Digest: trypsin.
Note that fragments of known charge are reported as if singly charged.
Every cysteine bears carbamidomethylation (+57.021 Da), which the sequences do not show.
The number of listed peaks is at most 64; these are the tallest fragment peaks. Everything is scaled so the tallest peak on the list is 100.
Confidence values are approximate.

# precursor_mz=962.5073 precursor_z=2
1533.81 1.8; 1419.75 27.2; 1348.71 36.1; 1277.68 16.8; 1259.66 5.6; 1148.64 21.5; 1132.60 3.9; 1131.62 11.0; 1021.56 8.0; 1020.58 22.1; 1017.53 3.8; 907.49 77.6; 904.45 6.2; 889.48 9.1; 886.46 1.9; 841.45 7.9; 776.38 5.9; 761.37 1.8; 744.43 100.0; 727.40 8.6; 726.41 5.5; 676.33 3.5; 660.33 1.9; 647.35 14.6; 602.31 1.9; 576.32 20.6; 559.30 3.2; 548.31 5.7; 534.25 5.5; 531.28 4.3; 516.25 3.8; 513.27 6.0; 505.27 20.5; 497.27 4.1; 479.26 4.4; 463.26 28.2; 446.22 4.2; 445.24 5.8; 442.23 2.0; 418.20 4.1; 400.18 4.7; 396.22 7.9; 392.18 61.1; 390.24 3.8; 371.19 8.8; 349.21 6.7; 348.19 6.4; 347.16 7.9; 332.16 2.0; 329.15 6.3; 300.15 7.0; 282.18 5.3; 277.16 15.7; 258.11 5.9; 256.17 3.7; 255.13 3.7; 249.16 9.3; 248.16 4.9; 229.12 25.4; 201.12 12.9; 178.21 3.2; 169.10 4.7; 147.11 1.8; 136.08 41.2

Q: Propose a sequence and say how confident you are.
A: DLYLAAEQIYPAINTTK
Certainty: 99%

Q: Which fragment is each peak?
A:
- 136.08: Imm-Y
- 147.11: y1
- 169.10: int. PA
- 201.12: a2
- 229.12: b2
- 248.16: y2
- 249.16: int. LY-CO
- 256.17: int. LAA
- 258.11: int. EQ
- 277.16: int. LY
- 282.18: int. PAI
- 329.15: int. AEQ
- 332.16: int. YPA
- 348.19: int. YLA
- 349.21: y3
- 371.19: int. EQI
- 390.24: int. LYL
- 392.18: b3
- 396.22: int. PAIN
- 400.18: int. AAEQ
- 442.23: int. AEQI
- 445.24: y4-H2O
- 446.22: y4-NH3
- 463.26: y4
- 505.27: b4
- 534.25: int. EQIY
- 647.35: b6
- 726.41: y7-H2O
- 727.40: y7-NH3
- 744.43: y7
- 776.38: b7
- 889.48: y8-H2O
- 904.45: b8
- 907.49: y8
- 1017.53: b9
- 1020.58: y9
- 1148.64: y10
- 1259.66: y11-H2O
- 1277.68: y11
- 1348.71: y12
- 1419.75: y13

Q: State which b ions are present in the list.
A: b2, b3, b4, b6, b7, b8 and b9.